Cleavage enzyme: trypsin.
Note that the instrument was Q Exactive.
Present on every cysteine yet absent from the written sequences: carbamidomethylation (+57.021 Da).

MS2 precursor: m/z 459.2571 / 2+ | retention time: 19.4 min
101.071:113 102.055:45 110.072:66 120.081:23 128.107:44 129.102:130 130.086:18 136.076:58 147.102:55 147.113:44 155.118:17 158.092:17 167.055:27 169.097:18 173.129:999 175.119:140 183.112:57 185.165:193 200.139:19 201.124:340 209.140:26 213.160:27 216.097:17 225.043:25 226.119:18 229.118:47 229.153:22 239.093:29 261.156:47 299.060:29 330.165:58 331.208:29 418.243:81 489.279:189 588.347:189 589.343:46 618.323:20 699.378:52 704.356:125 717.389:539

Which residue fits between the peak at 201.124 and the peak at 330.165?
Here the gap is 129.041, a match for glutamate (E) with its residue mass of 129.043.

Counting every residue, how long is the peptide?
A total of 9 residues.

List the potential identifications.
TVEVASGVR [very high]

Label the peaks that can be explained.
102.055,Imm-E
158.092,y1-NH3
173.129,a2
175.119,y1
183.112,b2-H2O
201.124,b2
216.097,ASG internal
229.118,VE internal
330.165,b3
331.208,y3
418.243,y4
489.279,y5
588.347,y6
699.378,y7-H2O
717.389,y7

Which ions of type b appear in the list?
b2 and b3.

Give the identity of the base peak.
The signal at m/z 173.129 is annotated a2: the first 2 residues (TV), charge 1+, minus CO.

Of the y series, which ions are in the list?
y1, y3, y4, y5, y6 and y7.

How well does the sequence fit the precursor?
m/z (calc) = 459.2562; error = +2.0 ppm.